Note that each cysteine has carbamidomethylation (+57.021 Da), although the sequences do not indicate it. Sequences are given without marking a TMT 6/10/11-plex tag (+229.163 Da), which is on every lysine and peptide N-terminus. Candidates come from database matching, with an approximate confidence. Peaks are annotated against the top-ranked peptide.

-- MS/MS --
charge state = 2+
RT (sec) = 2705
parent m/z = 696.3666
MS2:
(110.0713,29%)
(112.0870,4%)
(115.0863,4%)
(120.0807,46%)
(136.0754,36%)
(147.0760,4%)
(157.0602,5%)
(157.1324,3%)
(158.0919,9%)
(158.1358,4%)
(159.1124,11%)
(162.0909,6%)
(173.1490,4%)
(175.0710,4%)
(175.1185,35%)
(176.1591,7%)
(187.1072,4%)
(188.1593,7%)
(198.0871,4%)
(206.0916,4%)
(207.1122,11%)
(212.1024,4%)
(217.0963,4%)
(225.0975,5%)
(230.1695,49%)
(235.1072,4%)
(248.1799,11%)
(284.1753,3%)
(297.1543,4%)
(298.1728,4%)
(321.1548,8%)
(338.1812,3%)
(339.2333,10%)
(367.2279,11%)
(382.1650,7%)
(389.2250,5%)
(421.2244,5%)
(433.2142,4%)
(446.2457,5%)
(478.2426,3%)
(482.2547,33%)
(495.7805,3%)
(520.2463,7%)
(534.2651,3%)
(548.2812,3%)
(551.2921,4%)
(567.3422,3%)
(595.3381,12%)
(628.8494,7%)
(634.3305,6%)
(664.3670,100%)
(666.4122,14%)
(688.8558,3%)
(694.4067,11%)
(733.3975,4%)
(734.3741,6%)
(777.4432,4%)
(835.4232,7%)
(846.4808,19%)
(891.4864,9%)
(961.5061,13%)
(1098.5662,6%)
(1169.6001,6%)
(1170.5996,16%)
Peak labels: 175.12 (y1 +R), 338.18 (y2 +Y), 551.29 (y4 +NV), 367.23 (b1 +H), 482.25 (b2 +D), 595.34 (b3 +L), 694.41 (b4 +V), 421.22 (b5^2 +M(+15.99)), 478.24 (b6^2 +N), 158.09 (y1-17), 321.15 (y2-17), 534.27 (y4-17), 634.33 (y5-64), 733.40 (y6-64), 846.48 (y7-64), 961.51 (y8-64), 777.44 (b5-64), 891.49 (b6-64), 339.23 (a1), 567.34 (a3), 666.41 (a4), 664.37 (precursor-64^2), 110.07 (Imm-H), 112.09 (Imm-R-17), 136.08 (Imm-Y), 230.17 (intact tag)
Proposed peptides:
* HDLVM(+15.99)NVYR | secure
Calculated mass: 1390.7230 Da
Explained intensity: 64%
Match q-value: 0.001
From protein: Fatty acid synthase (Fasn, P19096)
Residues: 1492-1500
Taxon: Mus musculus

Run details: The sample was sourced from Mus musculus. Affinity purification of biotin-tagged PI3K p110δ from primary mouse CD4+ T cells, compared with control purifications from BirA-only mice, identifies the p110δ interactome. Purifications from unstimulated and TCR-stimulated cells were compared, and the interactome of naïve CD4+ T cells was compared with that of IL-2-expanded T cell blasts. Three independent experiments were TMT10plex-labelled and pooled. The sample: material: CD4+ T cell blasts; extract: streptavidin affinity purification; mixed: p110δ-AviTag vs control pull-down, unstimulated vs TCR-stimulated. Digested with trypsin. Fragment spectra were generated by HCD and measured on Q Exactive Plus.